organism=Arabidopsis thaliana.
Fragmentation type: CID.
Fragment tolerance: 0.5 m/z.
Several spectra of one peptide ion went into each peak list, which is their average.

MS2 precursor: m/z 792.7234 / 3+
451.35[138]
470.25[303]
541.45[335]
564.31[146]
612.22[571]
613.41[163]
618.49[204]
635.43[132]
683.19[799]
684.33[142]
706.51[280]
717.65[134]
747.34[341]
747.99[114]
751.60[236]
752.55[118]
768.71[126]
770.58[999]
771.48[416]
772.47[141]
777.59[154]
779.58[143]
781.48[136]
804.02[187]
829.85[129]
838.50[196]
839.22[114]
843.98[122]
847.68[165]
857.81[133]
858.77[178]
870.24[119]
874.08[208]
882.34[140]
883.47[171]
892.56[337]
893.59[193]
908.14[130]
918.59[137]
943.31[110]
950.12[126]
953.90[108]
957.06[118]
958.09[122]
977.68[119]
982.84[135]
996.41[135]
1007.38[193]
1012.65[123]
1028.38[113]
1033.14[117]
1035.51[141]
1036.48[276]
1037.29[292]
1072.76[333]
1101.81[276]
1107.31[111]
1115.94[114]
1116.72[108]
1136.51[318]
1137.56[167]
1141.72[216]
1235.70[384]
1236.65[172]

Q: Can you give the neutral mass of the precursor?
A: 2375.148 Da [(m/z − 1.00728) × 3].

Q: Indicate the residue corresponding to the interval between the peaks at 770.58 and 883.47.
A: The distance between the peaks is 112.89, which fits the residue mass of leucine or isoleucine (L/I), 113.08.

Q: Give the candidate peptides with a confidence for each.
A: [+304.2054]-C[+57.0215]VAAWDEVEELSAAASHAR (99%)

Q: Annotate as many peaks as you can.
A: 470.25 (y(4)), 541.45 (y(5)), 564.31 (b(2)), 612.22 (y(6)), 613.41 (y(6) iso1), 635.43 (b(3)), 683.19 (b(9)++), 706.51 (b(4)), 747.34 (b(10)++), 770.58 (y(8)), 771.48 (y(8) iso1), 804.02 (b(11)++), 847.68 (b(12)++), 883.47 (y(9)), 892.56 (b(5)), 893.59 (b(5) iso1), 918.59 (b(14)++), 1012.65 (y(10)), 1101.81 (b(18)++), 1136.51 (b(7)), 1137.56 (b(7) iso1), 1141.72 (y(11)), 1235.70 (b(8)), 1236.65 (b(8) iso1)

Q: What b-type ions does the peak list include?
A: b2, b3, b4, b5, b7, b8, b9, b10, b11, b12, b14 and b18.

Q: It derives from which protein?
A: Calvin cycle protein CP12-1, chloroplastic (CP12-1, O22914), residues 77 to 95 (not unique: other genes encoding it, 1).

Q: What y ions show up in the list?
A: y4, y5, y6, y8, y9, y10 and y11.

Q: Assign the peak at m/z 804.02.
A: The ion b(11)++ gives the peak at m/z 804.02; it corresponds to the first 11 residues (CVAAWDEVEEL), charge 2+.